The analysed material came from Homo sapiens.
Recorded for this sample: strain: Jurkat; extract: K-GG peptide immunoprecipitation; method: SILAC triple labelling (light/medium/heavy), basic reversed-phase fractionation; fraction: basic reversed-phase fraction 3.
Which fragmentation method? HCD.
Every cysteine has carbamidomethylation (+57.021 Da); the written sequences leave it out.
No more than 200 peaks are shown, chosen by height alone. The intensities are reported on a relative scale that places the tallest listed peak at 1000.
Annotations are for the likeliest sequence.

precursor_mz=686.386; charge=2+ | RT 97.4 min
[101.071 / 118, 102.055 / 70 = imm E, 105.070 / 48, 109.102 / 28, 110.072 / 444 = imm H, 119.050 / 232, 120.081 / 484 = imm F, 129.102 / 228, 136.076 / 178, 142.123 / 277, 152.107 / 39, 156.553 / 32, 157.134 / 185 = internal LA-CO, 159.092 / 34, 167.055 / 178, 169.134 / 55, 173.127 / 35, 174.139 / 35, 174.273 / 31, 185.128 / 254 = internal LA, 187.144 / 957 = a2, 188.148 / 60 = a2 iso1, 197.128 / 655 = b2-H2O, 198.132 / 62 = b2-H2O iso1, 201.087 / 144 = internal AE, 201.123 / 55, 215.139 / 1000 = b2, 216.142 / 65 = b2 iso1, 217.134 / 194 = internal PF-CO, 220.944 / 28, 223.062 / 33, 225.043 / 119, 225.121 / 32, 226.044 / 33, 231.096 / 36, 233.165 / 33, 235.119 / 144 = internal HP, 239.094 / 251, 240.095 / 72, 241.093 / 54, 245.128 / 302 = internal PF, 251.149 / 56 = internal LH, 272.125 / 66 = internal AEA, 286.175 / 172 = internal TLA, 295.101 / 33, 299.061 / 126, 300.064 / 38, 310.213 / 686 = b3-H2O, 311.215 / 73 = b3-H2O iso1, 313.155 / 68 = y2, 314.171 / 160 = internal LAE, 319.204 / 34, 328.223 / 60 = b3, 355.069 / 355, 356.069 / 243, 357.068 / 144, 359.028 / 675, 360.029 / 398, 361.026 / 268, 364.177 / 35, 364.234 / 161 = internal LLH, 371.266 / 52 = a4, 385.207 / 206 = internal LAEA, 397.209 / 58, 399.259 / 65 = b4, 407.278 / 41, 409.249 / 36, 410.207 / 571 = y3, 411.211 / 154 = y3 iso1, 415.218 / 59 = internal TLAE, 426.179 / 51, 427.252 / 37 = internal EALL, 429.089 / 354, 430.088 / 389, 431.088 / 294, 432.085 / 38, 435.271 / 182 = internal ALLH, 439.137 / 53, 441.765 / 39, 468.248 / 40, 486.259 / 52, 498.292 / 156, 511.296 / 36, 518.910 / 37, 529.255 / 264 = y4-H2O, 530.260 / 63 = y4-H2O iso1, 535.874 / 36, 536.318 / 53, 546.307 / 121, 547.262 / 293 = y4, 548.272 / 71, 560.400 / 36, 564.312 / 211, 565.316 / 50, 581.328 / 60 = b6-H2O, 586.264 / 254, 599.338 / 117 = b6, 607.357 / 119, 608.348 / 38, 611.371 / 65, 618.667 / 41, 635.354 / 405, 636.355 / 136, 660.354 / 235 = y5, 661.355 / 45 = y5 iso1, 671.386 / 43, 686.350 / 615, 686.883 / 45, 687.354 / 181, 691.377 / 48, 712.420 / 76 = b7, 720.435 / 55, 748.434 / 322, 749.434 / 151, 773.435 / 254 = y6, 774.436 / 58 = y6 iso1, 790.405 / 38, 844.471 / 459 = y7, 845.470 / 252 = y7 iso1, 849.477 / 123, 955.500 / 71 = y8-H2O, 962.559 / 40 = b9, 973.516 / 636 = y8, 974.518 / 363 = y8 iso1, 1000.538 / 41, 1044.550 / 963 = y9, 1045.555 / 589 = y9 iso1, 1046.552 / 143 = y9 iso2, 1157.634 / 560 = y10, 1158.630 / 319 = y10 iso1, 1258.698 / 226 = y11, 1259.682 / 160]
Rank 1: ITLAEALLHPFF
Confidence: 0.99
Alternative assignments: n/a
Modifications: none; Chemical formula: C68H102N14O16; Theoretical neutral mass: 1370.7598 Da; Share of listed intensity explained: 59%; Source protein: Dual specificity protein kinase CLK3 (CLK3, P49761); Residues: 461-472; Taxon: Homo sapiens; Measured neutral mass: 1370.757 Da; Order taken from the database: none